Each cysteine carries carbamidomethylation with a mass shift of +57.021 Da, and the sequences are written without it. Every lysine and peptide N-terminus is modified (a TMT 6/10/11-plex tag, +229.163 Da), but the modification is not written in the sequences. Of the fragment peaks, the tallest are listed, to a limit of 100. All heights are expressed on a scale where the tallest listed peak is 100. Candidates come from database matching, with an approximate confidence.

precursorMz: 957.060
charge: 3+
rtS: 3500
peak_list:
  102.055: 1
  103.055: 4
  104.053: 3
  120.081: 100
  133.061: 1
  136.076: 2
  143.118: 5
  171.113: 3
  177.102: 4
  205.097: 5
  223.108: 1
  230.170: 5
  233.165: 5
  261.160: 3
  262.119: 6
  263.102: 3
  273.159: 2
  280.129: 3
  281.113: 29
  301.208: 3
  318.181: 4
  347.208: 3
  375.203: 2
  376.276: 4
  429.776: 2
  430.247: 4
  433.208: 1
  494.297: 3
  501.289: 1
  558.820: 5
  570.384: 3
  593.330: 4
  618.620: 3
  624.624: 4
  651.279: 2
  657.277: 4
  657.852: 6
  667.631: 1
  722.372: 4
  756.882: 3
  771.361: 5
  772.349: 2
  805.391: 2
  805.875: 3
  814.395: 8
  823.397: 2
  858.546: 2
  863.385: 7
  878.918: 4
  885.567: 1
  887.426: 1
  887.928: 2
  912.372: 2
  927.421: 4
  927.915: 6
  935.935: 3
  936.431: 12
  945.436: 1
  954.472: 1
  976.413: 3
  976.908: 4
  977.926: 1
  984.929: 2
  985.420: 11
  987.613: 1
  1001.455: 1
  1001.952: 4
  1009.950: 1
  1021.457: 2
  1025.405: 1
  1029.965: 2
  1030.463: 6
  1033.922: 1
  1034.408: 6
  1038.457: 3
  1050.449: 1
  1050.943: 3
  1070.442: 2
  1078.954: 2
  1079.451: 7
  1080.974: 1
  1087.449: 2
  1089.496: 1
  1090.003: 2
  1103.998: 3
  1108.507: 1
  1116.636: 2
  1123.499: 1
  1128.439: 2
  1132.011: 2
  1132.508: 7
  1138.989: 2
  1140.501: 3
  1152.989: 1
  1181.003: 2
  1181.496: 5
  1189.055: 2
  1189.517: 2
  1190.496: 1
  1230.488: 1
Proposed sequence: AEAKEES(+79.97)EES(+79.97)DEDM(+15.99)GFGLFD
Confidence: 90%
Other possibilities: none in contention
PTMs: phosphorylation on S7, phosphorylation on S10 and oxidation on M14
Formula: C109[13C]8H177N23[15N]2O52P2S
Monoisotopic mass: 2868.1379 Da
Intensity explained: 61%
Bond coverage: 10 of 19
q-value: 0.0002
Residues whose order the peaks leave open: S7-E9, S10-D11, E12-D13, M14-L18, F19-D20
Assigned peaks:
m/z 102.055: imm E
m/z 104.053: imm M
m/z 120.081: imm F
m/z 143.118: internal-GL-CO
m/z 171.113: internal-GL
m/z 177.102: internal-GF-CO
m/z 205.097: internal-GF
m/z 230.170: cleaved tag
m/z 233.165: internal-LF-CO
m/z 261.160: internal-LF
m/z 262.119: internal-GFG
m/z 263.102: y2-H2O
m/z 281.113: y2
m/z 301.208: b1
m/z 318.181: internal-FGL
m/z 375.203: internal-GFGL
m/z 429.776: b4²⁺
m/z 430.247: b2
m/z 433.208: y4-H2O
m/z 494.297: b5²⁺
m/z 501.289: b3
m/z 558.820: b6²⁺
m/z 593.330: b7-H3PO4²⁺
m/z 657.852: b8-H3PO4²⁺
m/z 722.372: b9-H3PO4²⁺
m/z 771.361: b9²⁺
m/z 805.875: b10-H3PO4²⁺
m/z 858.546: b4
m/z 863.385: b11-H3PO4²⁺
m/z 912.372: b11²⁺
m/z 927.915: b12-H3PO4²⁺
m/z 985.420: b13-H3PO4²⁺
m/z 1025.405: b13-H2O²⁺
m/z 1034.408: b13²⁺
m/z 1087.449: b15-H3PO4²⁺
m/z 1116.636: b6

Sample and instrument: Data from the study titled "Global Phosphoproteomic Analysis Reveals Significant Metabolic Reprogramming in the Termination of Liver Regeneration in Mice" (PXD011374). Sample species: Mus musculus. Conditions of this sample: material: liver; extract: phosphopeptides (IMAC enrichment). Digestion was done with trypsin. The instrument was Q Exactive Plus, and the fragmentation method was HCD.